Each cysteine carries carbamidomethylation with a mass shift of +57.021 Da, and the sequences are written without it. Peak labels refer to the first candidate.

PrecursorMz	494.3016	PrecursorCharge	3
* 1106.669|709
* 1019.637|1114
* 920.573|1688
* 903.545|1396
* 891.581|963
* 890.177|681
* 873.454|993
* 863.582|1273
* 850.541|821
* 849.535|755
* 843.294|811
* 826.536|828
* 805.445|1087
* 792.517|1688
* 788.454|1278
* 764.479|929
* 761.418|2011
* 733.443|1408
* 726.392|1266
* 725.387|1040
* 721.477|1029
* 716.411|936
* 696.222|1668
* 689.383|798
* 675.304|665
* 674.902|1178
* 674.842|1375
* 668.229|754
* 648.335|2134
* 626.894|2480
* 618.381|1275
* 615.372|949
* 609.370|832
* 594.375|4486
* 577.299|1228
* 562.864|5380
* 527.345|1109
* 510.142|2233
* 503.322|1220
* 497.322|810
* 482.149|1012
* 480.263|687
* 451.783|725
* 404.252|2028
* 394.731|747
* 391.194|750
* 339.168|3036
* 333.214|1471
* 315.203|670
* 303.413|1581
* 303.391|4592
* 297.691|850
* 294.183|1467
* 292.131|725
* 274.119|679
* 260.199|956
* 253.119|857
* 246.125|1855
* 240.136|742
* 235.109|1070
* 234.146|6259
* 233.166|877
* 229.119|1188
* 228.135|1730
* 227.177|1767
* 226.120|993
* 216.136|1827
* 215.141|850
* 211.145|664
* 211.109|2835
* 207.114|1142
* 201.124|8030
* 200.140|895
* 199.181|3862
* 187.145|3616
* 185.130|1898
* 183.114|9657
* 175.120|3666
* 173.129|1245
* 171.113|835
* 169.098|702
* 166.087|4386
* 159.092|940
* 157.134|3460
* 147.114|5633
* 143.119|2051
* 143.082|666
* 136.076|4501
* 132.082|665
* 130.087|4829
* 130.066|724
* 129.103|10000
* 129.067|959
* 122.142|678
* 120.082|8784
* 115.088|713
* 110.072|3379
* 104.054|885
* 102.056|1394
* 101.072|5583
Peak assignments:
| m/z | ion |
|---|---|
| 147.11 | y1 |
| 234.15 | y2 |
| 333.21 | y3 |
| 404.25 | y4 |
| 503.32 | y5 |
| 826.54 | y8 |
| 527.35 | y10²⁺ |
| 562.86 | y11²⁺ |
| 626.89 | y12²⁺ |
| 229.12 | b2 |
| 129.10 | y1-H2O |
| 130.09 | y1-NH3 |
| 216.14 | y2-H2O |
| 315.20 | y3-H2O |
| 618.38 | y12-NH3²⁺ |
| 211.11 | b2-H2O |
| 339.17 | b3-H2O |
| 615.37 | b12-H2O²⁺ |
| 102.06 | a1 |
| 201.12 | a2 |
| 101.07 | imm Q |
Putative IDs:
1. EVQAARPLLVAVSK (0.99)
Chemical formula: C66H117N19O19; Theoretical neutral mass: 1479.8773 Da; Share of listed intensity explained: 35%; Protein: Pyridoxal phosphate homeostasis protein (Dmel\CG1983, Q9VA97); Organism: Drosophila melanogaster

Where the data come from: Sample species: Drosophila melanogaster. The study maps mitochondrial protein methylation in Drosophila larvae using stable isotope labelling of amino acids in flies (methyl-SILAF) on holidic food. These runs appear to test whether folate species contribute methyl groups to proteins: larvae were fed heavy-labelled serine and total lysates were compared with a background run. Cleavage enzyme: trypsin. Ion dissociation was performed by HCD.